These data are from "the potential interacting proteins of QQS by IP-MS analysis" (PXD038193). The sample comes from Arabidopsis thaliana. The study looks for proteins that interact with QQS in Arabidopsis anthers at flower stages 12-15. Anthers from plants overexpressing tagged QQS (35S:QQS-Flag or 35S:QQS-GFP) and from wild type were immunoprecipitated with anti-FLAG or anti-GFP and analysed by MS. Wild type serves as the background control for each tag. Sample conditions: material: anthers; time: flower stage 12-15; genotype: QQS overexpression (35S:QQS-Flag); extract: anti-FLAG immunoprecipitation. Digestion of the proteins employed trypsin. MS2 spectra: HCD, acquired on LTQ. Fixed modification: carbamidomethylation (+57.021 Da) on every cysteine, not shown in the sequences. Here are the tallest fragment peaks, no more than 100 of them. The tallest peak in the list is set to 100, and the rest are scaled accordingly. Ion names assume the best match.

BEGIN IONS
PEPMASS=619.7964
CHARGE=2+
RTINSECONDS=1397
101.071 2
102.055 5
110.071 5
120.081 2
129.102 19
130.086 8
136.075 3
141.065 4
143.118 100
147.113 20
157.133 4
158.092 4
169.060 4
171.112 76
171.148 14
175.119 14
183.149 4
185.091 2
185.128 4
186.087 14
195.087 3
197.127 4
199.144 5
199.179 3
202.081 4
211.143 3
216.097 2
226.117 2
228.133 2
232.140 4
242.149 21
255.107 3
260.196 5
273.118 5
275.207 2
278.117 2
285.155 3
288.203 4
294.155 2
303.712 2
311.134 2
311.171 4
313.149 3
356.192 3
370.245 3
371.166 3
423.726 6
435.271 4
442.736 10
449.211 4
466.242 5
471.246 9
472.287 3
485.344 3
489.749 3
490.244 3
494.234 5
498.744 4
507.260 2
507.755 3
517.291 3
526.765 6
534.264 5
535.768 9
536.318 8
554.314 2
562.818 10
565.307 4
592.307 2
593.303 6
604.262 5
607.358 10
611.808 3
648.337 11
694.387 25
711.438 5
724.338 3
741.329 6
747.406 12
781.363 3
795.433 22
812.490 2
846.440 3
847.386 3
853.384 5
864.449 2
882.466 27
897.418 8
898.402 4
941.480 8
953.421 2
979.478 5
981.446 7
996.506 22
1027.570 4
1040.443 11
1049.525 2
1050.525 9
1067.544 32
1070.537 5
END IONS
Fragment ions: 175.119 = y1, 171.148 = a2, 1040.443 = y9, 102.055 = imm. E, 199.144 = b2, 158.092 = y1-17, 288.203 = y2, 781.363 = y6, 120.081 = imm. F, 953.421 = y8
Rank 1: VVSGDFCEGIR [0.90]
PTMs: only the fixed ones | Calculated mass: 1237.5761 Da | Error: +1.7 ppm | Matched intensity: 8% | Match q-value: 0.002
Likely also present: AVANSTSATFLR [z=2] - 171.112 = b2, 242.149 = b3, 356.192 = b4, 435.271 = y3, 536.318 = y4, 607.358 = y5, 694.387 = y6, 795.433 = y7, 882.466 = y8, 996.506 = y9, 1067.544 = y10